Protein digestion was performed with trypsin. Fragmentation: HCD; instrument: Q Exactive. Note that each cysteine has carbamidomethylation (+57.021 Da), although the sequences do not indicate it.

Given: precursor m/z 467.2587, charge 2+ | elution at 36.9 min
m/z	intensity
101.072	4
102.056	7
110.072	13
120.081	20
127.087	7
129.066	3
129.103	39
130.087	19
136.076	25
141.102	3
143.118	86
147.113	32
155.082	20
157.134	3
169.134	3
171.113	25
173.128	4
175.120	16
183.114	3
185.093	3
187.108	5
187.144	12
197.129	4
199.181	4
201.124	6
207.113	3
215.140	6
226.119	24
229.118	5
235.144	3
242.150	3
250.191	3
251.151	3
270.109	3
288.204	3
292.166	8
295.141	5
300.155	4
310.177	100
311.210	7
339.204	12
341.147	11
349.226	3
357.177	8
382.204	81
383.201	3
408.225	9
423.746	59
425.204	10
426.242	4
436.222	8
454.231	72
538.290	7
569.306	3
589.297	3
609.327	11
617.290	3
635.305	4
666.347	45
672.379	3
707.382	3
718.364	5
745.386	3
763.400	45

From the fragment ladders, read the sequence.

The precursor sits at m/z 467.2587 with charge 2+, so the neutral mass is 932.503 Da.

The y ladder begins at 19.018 (water plus a proton) and is read from the C-terminus:
y1 147.113: +128.095 = K
y2 310.177: +163.064 = Y
y3 425.204: +115.027 = D
y4 538.290: +113.086 = L/I
y5 609.327: +71.037 = A
y6 666.347: +57.020 = G
y7 763.400: +97.053 = P
From the end of the y ladder to the whole peptide (MH+): 170.11 = tentatively A + V, or G + L/I, order unknown

Reading, N- to C-terminus: <170.11>PGALDYK (unresolved stretches are given as masses). L stands for leucine or isoleucine, which have the same mass.

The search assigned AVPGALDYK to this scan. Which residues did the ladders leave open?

- AV: calculated 170.106, observed 170.11
Whole peptide: calculated 932.497 Da, measured 932.503.

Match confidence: confident, 99%
Annotated peaks: 101.072 int GA-CO | 127.087 int PG-CO | 129.066 int GA | 129.103 y(1)-H2O | 130.087 y(1)-NH3 | 136.076 imm Y | 143.118 a(2) | 147.113 y(1) | 155.082 int PG | 169.134 int VP-CO | 171.113 b(2) | 197.129 int VP | 201.124 int LD-CO | 226.119 int PGA | 229.118 int LD | 242.150 int GAL | 292.166 y(2)-H2O | 300.155 int ALD | 310.177 y(2) | 339.204 int PGAL | 357.177 int GALD | 382.204 y(7)^2 | 425.204 y(3) | 454.231 int PGALD | 538.290 y(4) | 609.327 y(5) | 617.290 int PGALDY | 666.347 y(6) | 745.386 y(7)-H2O | 763.400 y(7)